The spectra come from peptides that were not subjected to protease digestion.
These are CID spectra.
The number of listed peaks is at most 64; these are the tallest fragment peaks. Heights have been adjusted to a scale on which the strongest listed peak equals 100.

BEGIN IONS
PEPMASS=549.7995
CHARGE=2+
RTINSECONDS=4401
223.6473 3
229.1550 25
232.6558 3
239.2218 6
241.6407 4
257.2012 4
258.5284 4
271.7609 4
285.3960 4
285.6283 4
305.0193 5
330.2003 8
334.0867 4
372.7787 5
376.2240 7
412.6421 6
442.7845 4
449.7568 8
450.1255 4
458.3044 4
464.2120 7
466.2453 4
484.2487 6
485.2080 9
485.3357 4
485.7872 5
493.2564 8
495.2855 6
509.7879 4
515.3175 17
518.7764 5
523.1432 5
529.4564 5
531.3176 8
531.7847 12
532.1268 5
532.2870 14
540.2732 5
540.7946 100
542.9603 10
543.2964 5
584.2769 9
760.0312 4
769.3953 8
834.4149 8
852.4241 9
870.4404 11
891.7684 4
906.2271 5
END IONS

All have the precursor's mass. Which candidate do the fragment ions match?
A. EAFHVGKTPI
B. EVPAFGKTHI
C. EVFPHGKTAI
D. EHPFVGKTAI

A
Matching the b and y ions to the spectrum gives 10 for A, 1 for B, 1 for C and 1 for D.

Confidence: firm
Fragment annotation: 229.1550 is y2, 330.2003 is y3, 376.2240 is y7(2+), 449.7568 is y8(2+), 484.2487 is b9(2+), 485.2080 is b4, 515.3175 is y5, 540.7946 is precursor-18(2+), 584.2769 is b5, 769.3953 is b7, 852.4241 is b8-18, 870.4404 is b8